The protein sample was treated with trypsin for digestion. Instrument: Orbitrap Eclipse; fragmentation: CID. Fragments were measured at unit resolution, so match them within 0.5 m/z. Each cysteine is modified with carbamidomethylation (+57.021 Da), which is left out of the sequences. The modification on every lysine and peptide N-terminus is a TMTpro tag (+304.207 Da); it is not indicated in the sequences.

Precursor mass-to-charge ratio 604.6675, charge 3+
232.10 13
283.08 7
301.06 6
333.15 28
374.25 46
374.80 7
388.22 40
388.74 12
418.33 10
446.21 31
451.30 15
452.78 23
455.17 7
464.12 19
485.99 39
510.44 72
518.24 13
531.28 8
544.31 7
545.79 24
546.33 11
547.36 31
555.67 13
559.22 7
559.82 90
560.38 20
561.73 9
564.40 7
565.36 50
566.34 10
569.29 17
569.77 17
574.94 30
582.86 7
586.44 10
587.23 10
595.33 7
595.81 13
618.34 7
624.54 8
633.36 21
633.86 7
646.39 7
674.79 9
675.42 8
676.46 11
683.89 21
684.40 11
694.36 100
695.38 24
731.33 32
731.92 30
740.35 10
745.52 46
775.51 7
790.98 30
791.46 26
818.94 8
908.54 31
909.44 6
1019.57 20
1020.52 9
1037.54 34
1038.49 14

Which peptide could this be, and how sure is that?
LM(+15.99)PIEDVFTITGR (0.99)

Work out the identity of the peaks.
- y2, 232.10
- y3, 333.15
- y4, 446.21
- y5, 547.36
- y6, 694.36
- y8, 908.54
- y9, 1037.54
- b1, 418.33
- b2, 565.36
- b4, 775.51
- b6, 1019.57
- b6++, 510.44
- b7++, 559.82
- b8++, 633.36
- b9++, 683.89
- b10++, 740.35
- b11++, 790.98
- b10-H2O++, 731.33
- b4++ or y7-H2O++, 388.22
- y11++ or b8-H2O++, 624.54
- b2 isotope, 566.34
- y6 isotope, 695.38
- y8 isotope, 909.44
- b6 isotope, 1020.52
- y9 isotope, 1038.49